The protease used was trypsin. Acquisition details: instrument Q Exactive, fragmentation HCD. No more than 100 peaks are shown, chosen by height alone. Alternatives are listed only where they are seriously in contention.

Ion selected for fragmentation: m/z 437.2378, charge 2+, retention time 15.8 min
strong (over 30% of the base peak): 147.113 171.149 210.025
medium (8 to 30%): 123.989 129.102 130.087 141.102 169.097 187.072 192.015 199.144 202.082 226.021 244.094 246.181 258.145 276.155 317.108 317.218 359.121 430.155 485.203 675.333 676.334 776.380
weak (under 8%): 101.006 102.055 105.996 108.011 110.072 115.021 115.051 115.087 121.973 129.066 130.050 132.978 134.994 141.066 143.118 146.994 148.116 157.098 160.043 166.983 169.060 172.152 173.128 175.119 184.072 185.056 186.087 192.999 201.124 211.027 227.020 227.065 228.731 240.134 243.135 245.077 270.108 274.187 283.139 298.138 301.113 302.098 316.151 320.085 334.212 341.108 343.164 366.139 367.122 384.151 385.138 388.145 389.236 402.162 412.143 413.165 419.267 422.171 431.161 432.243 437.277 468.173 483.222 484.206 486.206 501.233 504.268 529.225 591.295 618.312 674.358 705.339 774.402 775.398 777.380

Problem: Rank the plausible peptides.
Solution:
1) VVGGEDAVK (0.99)

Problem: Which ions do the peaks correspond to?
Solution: 147.113 -> y1, 246.181 -> y2, 317.218 -> y3, 432.243 -> y4, 618.312 -> y6, 675.333 -> y7, 774.402 -> y8, 199.144 -> b2, 129.102 -> y1-H2O, 130.087 -> y1-NH3, 171.149 -> a2, 244.094 -> GGE internal, 302.098 -> GED internal, 359.121 -> GGED internal, 102.055 -> immonium E, 148.116 -> y1 13C, 172.152 -> a2 13C, 676.334 -> y7 13C

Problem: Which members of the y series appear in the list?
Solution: y1, y2, y3, y4, y6, y7 and y8.